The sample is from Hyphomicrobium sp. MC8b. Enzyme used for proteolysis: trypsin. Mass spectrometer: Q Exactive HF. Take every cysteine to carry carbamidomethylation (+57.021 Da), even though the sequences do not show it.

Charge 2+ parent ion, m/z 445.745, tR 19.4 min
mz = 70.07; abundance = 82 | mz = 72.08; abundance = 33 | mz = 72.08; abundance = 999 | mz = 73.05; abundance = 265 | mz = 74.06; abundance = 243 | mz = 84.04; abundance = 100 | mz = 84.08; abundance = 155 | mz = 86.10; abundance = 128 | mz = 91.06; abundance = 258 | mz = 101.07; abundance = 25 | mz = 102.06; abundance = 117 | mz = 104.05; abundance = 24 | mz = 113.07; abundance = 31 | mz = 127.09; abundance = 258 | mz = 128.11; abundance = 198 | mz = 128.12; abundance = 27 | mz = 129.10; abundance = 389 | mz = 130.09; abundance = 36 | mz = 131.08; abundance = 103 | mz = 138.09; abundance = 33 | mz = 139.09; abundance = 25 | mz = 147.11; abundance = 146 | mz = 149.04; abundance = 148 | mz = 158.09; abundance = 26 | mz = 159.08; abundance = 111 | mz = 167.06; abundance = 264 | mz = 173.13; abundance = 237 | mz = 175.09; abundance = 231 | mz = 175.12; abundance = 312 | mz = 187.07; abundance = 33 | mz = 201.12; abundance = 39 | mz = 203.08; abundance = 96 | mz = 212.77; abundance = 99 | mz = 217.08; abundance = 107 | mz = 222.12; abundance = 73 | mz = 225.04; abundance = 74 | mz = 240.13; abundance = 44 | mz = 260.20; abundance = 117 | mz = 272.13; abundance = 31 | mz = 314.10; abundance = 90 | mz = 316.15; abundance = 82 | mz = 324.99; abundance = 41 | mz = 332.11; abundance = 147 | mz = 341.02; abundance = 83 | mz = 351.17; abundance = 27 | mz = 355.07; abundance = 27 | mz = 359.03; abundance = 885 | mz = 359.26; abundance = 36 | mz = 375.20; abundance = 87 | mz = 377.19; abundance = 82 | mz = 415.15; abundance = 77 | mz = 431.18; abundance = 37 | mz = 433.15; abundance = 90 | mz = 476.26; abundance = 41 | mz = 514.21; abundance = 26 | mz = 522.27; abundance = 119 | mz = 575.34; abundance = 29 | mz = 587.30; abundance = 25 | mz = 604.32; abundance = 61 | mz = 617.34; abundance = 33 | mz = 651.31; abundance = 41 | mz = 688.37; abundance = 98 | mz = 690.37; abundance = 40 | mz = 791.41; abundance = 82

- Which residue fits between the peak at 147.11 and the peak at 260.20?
  A gap of 113.09 fits leucine or isoleucine (L/I), residue mass 113.08.

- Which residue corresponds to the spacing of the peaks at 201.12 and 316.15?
  The residue mass of aspartate (D) is 115.03, which matches the gap of 115.03.

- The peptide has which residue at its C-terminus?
  K, that is, lysine.

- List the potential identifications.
  VTDSEVIK (secure)

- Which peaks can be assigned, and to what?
  y1+: 147.11
y2+: 260.20
y3+: 359.26
y5+: 575.34
y6+: 690.37
y7+: 791.41
b2+: 201.12
b3+: 316.15
y1-H2O+: 129.10
y1-NH3+: 130.09
b5-H2O+: 514.21
a2+: 173.13
internal DSE-H2O: 314.10
internal DSE: 332.11
internal DSEV: 431.18
internal TDSE: 433.15
V immonium: 72.08
T immonium: 74.06
E-H2O immonium: 84.04
K-NH3 immonium: 84.08
L/I immonium: 86.10
E immonium: 102.06

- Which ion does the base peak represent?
  mz=72.08; ion=V immonium; description=the immonium ion of valine

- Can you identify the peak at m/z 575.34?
  At m/z 575.34: y5+, corresponding to the last 5 residues (SEVIK), charge 1+.